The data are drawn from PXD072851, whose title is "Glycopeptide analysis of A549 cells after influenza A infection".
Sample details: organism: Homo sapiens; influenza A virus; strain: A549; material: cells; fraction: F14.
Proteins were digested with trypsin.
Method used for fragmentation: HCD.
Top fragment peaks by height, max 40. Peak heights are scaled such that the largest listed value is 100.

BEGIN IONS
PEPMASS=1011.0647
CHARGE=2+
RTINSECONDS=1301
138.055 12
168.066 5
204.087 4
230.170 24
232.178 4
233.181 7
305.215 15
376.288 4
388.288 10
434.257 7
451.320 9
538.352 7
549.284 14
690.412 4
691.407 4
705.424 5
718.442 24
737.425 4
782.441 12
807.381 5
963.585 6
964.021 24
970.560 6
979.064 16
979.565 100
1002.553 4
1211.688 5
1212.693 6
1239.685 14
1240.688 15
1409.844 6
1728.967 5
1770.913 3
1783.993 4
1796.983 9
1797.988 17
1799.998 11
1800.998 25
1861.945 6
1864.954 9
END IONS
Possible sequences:
  [TMTpro]-EDSGNK[TMTpro]PM[Oxidation]SK[TMTpro] [0.99]
Mods: a TMTpro tag on the N-terminus, a TMTpro tag on K6, oxidation on M8 and a TMTpro tag on K10; Chemical formula: C67[13C]21H148N16[15N]6O28S; Theoretical neutral mass: 2020.1081 Da; Bonds covered: 6 of 9; Neutral mass: 2020.115 Da
Peaks accounted for: 451.32 y1 | 538.35 y2 | 782.44 y4 | 434.26 b1 | 549.28 b2 | 807.38 b5 | 1239.69 b6 | 718.44 y4-64 | 1211.69 a6 | 979.06 precursor-64(2+) | 1002.55 precursor-17(2+) | 305.22 intact tag | 1212.69 a6+i | 1240.69 b6+i